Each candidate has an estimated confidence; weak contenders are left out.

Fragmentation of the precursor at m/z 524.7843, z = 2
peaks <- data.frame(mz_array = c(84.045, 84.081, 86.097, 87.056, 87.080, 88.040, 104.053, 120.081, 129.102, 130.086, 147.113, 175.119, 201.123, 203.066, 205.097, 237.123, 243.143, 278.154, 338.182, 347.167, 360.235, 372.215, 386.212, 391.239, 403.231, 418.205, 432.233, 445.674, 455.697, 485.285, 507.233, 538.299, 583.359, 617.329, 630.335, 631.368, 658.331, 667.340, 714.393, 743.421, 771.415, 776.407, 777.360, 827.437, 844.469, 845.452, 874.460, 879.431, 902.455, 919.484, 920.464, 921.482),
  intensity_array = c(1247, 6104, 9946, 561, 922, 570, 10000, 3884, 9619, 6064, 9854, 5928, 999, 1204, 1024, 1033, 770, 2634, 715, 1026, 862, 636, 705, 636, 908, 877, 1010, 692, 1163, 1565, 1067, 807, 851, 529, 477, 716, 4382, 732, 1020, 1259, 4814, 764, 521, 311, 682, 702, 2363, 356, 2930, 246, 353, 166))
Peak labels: 147.113 (y1), 278.154 (y2), 391.239 (y3), 617.329 (y5), 844.469 (y7), 205.097 (b2), 432.233 (b4), 658.331 (b6), 771.415 (b7), 386.212 (b7++), 902.455 (b8), 129.102 (y1-H2O), 130.086 (y1-NH3), 827.437 (y7-NH3), 630.335 (a6), 743.421 (a7), 874.460 (a8), 84.045 (imm. E-H2O), 84.081 (imm. K-NH3), 86.097 (imm. L/I), 104.053 (imm. M), 120.081 (imm. F)
Candidate peptides:
1) GFARPELMK: 0.99
Mods: none
Formula: C47H77N13O12S
Precursor error: +0.5 ppm
Bonds covered: 5 of 8
Protein: S1 RNA-binding domain-containing protein 1 (Srbd1, Q497V5)
Precursor neutral mass: 1047.554 Da
Order not shown by the fragments: G1-F2, A3-R4, P5-E6

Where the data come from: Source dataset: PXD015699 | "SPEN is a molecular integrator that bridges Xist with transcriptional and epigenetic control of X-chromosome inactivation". Derived from Mus musculus. Experimental condition: material: nuclear extract; extract: GFP-trap immunoprecipitate. Protein digestion was performed with trypsin. Tandem mass spectra were obtained on Q Exactive HF-X by means of HCD fragmentation.